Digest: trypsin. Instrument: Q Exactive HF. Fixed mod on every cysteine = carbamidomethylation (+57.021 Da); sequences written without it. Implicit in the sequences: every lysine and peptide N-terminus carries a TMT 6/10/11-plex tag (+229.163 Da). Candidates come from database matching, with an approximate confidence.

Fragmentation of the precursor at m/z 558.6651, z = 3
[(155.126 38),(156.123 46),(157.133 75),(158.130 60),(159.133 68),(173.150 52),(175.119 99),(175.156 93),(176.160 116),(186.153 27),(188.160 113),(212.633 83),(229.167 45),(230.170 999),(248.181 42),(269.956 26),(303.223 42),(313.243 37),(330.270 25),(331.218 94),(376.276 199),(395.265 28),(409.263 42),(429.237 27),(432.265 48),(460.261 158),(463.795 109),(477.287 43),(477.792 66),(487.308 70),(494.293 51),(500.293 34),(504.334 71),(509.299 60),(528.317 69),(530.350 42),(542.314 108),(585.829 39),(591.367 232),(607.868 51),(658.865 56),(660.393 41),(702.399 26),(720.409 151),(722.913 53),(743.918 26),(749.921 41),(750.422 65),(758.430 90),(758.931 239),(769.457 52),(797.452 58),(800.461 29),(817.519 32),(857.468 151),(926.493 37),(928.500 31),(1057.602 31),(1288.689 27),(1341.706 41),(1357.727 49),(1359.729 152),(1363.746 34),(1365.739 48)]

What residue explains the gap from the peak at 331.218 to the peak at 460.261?
The peaks are 129.043 apart, matching glutamate (E) with residue mass 129.043.

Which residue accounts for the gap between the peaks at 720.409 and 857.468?
The residue matching the gap of 137.059 is histidine (H), residue mass 137.059.

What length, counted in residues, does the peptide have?
Residue count: 8.

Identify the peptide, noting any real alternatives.
TEKHESQK (prob. 99%)

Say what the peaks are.
376.28 y1; 504.33 y2; 591.37 y3; 720.41 y4; 857.47 y5; 429.24 y5++; 607.87 y6++; 331.22 b1; 460.26 b2; 817.52 b3; 409.26 b3++; 477.79 b4++; 542.31 b5++; 585.83 b6++; 487.31 y2-NH3; 702.40 y4-H2O; 303.22 a1; 432.27 a2; 230.17 tag ion

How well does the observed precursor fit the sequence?
The calculated value is m/z 558.6645, and the resulting error is +1.1 ppm.

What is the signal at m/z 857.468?
Identity of m/z 857.468: y5 - the last 5 residues (HESQK), charge 1+.

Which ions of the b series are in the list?
b1, b2, b3, b4, b5 and b6.

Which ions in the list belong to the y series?
y1, y2, y3, y4, y5 and y6.